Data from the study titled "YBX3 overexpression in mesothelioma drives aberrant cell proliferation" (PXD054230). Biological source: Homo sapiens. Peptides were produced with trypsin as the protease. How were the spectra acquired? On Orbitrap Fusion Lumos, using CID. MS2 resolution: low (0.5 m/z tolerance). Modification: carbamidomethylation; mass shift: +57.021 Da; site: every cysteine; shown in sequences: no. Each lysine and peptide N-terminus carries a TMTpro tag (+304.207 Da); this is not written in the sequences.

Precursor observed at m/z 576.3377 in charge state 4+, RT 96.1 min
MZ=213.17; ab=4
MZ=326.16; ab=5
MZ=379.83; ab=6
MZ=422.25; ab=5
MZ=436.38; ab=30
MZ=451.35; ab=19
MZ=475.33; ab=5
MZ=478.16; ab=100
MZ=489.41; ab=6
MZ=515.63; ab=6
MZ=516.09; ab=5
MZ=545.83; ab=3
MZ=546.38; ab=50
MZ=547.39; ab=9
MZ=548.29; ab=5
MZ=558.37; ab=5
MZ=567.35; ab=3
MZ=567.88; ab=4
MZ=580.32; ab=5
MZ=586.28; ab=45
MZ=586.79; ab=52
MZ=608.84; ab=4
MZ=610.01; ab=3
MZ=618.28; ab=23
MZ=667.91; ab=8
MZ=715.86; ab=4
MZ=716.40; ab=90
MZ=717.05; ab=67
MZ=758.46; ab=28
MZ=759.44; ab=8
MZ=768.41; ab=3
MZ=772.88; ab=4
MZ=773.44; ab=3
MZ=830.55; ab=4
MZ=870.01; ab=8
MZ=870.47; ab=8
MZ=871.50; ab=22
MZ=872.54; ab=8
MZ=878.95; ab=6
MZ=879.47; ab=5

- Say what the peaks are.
  y9^3 = 478.16, y9^2 = 716.40, y12^3 = 586.79, b3 = 546.38, b6^2 = 436.38, b5 = 758.46, b6 = 871.50, y1 = 451.35, b13^2 or y12-H2O^2 = 870.01, b6 iso1 = 872.54, b5 iso1 = 759.44, y8^2 = 667.91, y5^2 = 489.41, y12^2 = 878.95, b2 = 475.33, y11^2 = 830.55, y10^2 = 772.88, y6^2 = 545.83

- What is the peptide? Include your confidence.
  1. GLAPDLPEDLYHLIK (prob. 0.99)

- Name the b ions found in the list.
  b2, b3, b5 and b6.